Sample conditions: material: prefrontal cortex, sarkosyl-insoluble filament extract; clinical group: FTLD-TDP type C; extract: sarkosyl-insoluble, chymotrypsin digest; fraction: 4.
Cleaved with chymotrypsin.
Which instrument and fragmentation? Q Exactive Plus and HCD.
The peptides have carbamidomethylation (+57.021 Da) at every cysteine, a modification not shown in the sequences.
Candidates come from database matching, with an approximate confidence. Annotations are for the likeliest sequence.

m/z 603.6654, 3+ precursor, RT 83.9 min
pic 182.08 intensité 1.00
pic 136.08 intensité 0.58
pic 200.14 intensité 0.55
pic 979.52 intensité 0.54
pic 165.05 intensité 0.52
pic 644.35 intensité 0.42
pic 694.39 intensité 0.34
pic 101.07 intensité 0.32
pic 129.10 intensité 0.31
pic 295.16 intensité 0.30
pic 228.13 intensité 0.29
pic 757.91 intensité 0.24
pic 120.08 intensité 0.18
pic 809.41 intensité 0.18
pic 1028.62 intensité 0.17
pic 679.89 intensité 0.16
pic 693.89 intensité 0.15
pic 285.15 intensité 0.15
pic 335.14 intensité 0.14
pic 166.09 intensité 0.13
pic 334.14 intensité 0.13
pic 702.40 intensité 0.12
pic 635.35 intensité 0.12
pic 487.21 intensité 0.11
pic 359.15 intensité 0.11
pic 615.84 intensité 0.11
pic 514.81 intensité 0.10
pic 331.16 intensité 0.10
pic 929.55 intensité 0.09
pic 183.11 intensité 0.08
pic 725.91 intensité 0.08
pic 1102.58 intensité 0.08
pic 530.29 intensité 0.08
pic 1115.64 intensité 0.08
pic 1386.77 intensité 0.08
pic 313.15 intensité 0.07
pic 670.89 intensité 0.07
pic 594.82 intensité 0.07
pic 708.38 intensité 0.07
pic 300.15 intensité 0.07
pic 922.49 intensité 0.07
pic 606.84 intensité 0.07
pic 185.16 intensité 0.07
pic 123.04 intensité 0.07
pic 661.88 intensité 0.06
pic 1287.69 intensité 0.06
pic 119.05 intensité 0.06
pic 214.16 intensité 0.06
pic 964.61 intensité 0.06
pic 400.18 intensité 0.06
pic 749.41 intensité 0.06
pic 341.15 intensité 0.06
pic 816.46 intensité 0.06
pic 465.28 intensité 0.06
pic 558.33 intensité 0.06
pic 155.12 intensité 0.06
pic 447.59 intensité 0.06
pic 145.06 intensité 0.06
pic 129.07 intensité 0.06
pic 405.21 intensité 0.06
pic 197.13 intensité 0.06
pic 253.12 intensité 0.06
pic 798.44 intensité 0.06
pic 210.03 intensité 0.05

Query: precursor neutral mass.
Applying (m/z − 1.00728) × 3 yields 1807.974 Da.

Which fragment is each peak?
[(101.07, "imm Q"), (136.08, "imm Y"), (182.08, "y1"), (285.15, "int(GVQ)"), (295.16, "y2"), (300.15, "int(GEL)"), (359.15, "int(VSN[Deamidated]G)"), (400.18, "int(N[Deamidated]GVQ)"), (405.21, "y3-H2O"), (465.28, "b8^2+"), (514.81, "b9^2+"), (558.33, "b10^2+"), (606.84, "b11-H2O^2+"), (615.84, "b11^2+"), (635.35, "b12-H2O^2+"), (644.35, "b12^2+"), (693.89, "b13^2+"), (749.41, "b14-NH3^2+"), (757.91, "b14^2+"), (798.44, "b7-H2O"), (816.46, "b7"), (929.55, "b8"), (964.61, "b9-CH4SO"), (1028.62, "b9"), (1115.64, "b10"), (1287.69, "b12"), (1386.77, "b13")]

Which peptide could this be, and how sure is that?
KIKIM[Oxidation]GELVSN[Deamidated]GVQIY
Certainty: 0.98
Alternatives: none in contention